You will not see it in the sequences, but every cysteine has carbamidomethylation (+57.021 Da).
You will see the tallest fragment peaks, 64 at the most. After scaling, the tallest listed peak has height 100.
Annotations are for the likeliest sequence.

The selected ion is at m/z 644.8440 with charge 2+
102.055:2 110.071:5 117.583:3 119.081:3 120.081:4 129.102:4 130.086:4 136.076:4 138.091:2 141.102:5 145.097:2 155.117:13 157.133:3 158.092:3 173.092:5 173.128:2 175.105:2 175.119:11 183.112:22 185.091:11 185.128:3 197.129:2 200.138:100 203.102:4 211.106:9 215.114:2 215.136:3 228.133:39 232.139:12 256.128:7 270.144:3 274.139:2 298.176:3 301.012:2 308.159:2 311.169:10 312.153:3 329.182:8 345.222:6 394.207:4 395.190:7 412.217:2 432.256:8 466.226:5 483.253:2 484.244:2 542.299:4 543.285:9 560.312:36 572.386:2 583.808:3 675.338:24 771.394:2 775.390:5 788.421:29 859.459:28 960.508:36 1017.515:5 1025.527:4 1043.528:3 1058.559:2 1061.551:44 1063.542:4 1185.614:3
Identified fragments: 175.119 y1+, 232.139 y2+, 345.222 y3+, 432.256 y4+, 560.312 y5+, 675.338 y6+, 788.421 y7+, 859.459 y8+, 960.508 y9+, 1061.551 y10+, 228.133 b2+, 329.182 b3+, 158.092 y1-NH3+, 215.114 y2-NH3+, 542.299 y5-H2O+, 543.285 y5-NH3+, 771.394 y7-NH3+, 211.106 b2-NH3+, 311.169 b3-H2O+, 312.153 b3-NH3+, 412.217 b4-H2O+, 483.253 b5-H2O+, 200.138 a2+, 145.097 TA-CO internal, 157.133 AL-CO internal, 173.092 TA internal, 175.105 TT-CO internal, 185.091 TT-H2O internal, 185.128 AL internal, 197.129 LT-H2O internal, 203.102 TT internal, 215.136 LT internal, 256.128 TTA-H2O internal, 274.139 TTA internal
Candidate: NLTTALDQSIGR
Reliability: near certain
Also possible: none found
Intensity explained: 78%
Bonds covered: 10 of 11
Source protein: ABC-type transport system, ATPase component (NITMOv2_1175, A0A0K2G9F7)
Residues: 108-119
Organism: Nitrospira moscoviensis
Neutral mass: 1287.673 Da

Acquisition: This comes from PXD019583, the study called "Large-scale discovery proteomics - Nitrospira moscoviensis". This sample is of Nitrospira moscoviensis origin. Conditions of this sample: run type: fraction series; strain: M-1; genome: NZ_CP011801.1; material: cells; medium: NOB mineral salts medium with nitrite; setting: membrane bioreactor, steady state; extract: soluble protein fraction, high pH reversed-phase fractionated; fraction: high pH fraction 8. For digestion, trypsin was used. Instrument for these spectra: Q Exactive.